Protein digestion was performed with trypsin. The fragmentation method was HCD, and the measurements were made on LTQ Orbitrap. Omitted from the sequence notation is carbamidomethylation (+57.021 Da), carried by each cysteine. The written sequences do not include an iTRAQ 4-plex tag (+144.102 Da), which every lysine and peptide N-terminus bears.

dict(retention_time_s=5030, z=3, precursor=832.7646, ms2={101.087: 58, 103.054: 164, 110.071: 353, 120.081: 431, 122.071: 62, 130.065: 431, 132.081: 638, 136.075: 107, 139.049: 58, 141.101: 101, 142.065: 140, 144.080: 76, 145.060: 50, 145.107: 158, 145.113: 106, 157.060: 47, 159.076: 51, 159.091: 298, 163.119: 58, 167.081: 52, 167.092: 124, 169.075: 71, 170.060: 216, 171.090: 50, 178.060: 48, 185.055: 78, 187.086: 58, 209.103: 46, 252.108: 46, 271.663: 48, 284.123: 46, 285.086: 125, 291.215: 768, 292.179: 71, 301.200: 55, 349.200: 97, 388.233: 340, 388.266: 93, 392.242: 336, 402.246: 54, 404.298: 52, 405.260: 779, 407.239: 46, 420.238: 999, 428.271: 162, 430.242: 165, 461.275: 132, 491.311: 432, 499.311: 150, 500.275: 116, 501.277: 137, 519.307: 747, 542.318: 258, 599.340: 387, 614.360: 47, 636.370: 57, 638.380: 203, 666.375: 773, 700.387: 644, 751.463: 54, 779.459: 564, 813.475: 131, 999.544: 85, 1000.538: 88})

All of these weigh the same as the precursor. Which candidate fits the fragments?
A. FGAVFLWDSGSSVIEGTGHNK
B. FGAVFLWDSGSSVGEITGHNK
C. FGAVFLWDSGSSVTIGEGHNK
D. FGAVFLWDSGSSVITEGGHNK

Option: B; peptide: FGAVFLWDSGSSVGEITGHNK. Matched b and y fragment ions: 14 for A, 16 for B, 13 for C and 13 for D.

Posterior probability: 99%
Assignments:
110.071 imm. H
120.081 imm. F
145.060 internal SG
159.076 internal TG
159.091 imm. W
252.108 internal HN
271.663 y3++
291.215 y1
292.179 b1
349.200 b2
388.233 y2-NH3
392.242 a3
405.260 y2
407.239 y6++
420.238 b3
491.311 a4
500.275 y8++
519.307 b4
542.318 y3
599.340 y4
638.380 a5
666.375 b5
700.387 y5
751.463 a6
779.459 b6
813.475 y6
999.544 y8